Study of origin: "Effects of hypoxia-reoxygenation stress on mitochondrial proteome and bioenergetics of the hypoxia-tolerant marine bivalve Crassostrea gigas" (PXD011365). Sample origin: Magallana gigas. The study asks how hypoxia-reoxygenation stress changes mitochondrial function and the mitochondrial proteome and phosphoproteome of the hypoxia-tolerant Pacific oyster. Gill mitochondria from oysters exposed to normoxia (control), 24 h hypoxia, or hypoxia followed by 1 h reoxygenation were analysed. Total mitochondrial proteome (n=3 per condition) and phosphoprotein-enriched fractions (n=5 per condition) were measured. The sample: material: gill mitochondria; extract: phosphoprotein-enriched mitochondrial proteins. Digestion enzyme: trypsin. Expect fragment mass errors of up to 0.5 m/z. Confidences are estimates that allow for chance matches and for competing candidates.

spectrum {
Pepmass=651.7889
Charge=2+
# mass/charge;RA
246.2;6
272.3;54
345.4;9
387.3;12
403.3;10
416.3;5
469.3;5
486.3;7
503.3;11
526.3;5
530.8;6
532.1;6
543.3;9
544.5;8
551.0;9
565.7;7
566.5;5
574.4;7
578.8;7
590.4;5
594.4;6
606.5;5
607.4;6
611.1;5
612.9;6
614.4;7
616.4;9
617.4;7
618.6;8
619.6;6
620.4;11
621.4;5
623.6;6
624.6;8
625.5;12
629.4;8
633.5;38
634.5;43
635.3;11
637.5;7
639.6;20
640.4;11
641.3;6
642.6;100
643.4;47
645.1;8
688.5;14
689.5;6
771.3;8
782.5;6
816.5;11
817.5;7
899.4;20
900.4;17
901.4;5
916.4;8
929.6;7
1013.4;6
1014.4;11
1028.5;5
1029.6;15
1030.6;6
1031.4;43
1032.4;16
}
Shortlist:
1) C[Carbamidomethyl]LEENNGVDPR (99%)
Elemental formula: C51H83N17O21S
Calculated mass: 1301.5670 Da
Precursor mass error: -2.9 ppm
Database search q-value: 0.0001
Precursor neutral mass: 1301.563 Da
Order not shown by the fragments: C1-L2, E4-N6, P10-R11
Peak annotations: [(272.3, "y(2) +PR"), (387.3, "y(3) +D"), (486.3, "y(4) +V"), (543.3, "y(5) +G"), (1029.6, "y(9)"), (403.3, "b(3) +C[Carbamidomethyl]LE"), (1031.4, "b(9)"), (469.3, "y(4)-NH3"), (526.3, "y(5)-NH3"), (899.4, "b(8)-NH3"), (1013.4, "b(9)-H2O"), (1014.4, "b(9)-NH3"), (246.2, "a(2)"), (642.6, "parent-H2O 2+"), (1030.6, "y(9) isotope"), (1032.4, "b(9) isotope")]